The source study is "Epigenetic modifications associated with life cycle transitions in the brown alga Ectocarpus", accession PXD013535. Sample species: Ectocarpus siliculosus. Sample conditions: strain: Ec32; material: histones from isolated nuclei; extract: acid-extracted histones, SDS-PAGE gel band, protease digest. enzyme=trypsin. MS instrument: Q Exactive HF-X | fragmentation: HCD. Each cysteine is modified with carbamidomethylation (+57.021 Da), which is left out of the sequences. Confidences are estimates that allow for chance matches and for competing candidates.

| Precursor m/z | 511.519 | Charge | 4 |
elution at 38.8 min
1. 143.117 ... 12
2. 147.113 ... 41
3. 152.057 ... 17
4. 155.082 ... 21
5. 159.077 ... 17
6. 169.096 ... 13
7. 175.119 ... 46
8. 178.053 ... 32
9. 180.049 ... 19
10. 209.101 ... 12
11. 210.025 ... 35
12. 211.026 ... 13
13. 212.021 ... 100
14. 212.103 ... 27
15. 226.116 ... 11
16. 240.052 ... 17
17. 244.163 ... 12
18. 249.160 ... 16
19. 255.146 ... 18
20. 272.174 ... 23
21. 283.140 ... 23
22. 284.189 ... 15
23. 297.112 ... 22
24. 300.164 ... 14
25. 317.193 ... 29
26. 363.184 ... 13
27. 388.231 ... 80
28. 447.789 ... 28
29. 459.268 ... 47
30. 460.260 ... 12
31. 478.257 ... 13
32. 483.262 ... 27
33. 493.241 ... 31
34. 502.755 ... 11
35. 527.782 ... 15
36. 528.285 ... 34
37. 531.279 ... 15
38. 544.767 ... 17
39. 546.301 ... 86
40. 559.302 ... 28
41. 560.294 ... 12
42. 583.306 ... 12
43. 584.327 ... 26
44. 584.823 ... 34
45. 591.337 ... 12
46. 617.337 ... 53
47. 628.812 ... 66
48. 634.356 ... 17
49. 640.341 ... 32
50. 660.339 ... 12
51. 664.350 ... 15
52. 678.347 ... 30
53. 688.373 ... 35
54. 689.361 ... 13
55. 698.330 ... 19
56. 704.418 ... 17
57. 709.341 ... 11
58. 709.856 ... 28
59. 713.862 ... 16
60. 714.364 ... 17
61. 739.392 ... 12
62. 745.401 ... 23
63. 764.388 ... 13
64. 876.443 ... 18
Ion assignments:
y1: 175.12
y3: 317.19
y4: 388.23
y5: 459.27
y6: 546.30
y7: 617.34
y8: 688.37
b2: 155.08
b3: 212.10
b4: 283.14
b11²⁺: 544.77
b13²⁺: 628.81
b14²⁺: 678.35
b15²⁺: 713.86
y3-NH3: 300.16
y6-H2O: 528.29
a4: 255.15
b15²⁺ 13C: 714.36
Potential peptides:
1) GPGAYIPHHASPAVAASAAAAR - secure
Modifications: none
Calculated monoisotopic mass: 2042.0446 Da
Explained intensity: 41%
Backbone bonds with an ion: 12 of 21